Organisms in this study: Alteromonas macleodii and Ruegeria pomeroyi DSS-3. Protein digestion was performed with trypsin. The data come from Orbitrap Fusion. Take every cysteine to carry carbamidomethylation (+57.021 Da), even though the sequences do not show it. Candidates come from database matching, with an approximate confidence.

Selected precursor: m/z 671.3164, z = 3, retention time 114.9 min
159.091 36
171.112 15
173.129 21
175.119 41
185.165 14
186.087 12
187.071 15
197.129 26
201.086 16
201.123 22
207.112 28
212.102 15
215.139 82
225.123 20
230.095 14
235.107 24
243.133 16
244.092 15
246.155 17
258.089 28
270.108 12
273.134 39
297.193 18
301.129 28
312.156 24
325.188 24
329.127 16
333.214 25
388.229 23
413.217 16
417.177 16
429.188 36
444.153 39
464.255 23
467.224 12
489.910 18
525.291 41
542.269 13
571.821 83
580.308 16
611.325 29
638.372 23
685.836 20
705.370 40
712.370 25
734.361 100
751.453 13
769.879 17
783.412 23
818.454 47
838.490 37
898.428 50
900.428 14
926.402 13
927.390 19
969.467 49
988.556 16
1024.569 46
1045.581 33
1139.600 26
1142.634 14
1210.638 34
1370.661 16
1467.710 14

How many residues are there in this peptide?
Peptide length = 18 residues.

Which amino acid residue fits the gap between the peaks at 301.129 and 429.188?
gap=128.059; residue=glutamine (Q); residue mass=128.059

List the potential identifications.
NWQLDEGTVADATFMSVK
Chance of being right: 99%

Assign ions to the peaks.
{"159.09": "imm(W)", "273.13": "a(2)", "301.13": "b(2)", "333.21": "y(3)", "429.19": "b(3)", "464.26": "y(4)", "542.27": "b(4)", "611.33": "y(5)", "712.37": "y(6)", "783.41": "y(7)", "898.43": "y(8)", "926.40": "b(8)-H2O", "927.39": "b(8)-NH3", "969.47": "y(9)"}

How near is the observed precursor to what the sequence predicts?
The calculated m/z is 671.3192, so the error is -4.1 ppm.

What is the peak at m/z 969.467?
m/z 969.467 is assigned as y(9), that is, the last 9 residues (ADATFMSVK), charge 1+.

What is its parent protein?
Isocitrate dehydrogenase [NADP] (icd, Q5LKR6, Ruegeria pomeroyi), residues 218 to 235.

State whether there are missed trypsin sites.
Missed sites: 0.